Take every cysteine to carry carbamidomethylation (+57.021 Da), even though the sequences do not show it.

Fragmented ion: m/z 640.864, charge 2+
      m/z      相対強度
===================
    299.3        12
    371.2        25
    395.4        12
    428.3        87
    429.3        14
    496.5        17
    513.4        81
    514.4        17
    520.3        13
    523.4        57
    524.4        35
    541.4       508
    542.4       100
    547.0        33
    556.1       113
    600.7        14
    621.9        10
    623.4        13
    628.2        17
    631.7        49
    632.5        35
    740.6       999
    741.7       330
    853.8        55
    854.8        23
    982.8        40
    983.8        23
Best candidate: GIQEIPPNATLK 0.90
Chemical formula: C57H97N15O18 | Calculated monoisotopic mass: 1279.7136 Da | Matched intensity: 91% | Backbone bonds with an ion: 4 of 11 | Taxon: Selaginella moellendorffii | Measured neutral mass: 1279.713 Da
Assigned peaks: 740.6 (y7+); 371.2 (y7++); 853.8 (y8+); 982.8 (y9+); 556.1 (y10++); 428.3 (b4+); 541.4 (b5+); 547.0 (y10-H2O++); 523.4 (b5-H2O+); 513.4 (a5+); 429.3 (b4+ iso1); 542.4 (b5+ iso1); 741.7 (y7+ iso1); 854.8 (y8+ iso1); 983.8 (y9+ iso1)

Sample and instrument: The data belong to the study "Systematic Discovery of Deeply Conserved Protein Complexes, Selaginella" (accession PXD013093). Taxonomy: Selaginella moellendorffii. The sample: run type: fraction series; material: green tissue; extract: native protein extract, size exclusion chromatography; fraction: SEC fraction 30. Protease: trypsin. Spectra were acquired on Orbitrap Fusion Lumos. Fragment m/z values are accurate only to about 0.5.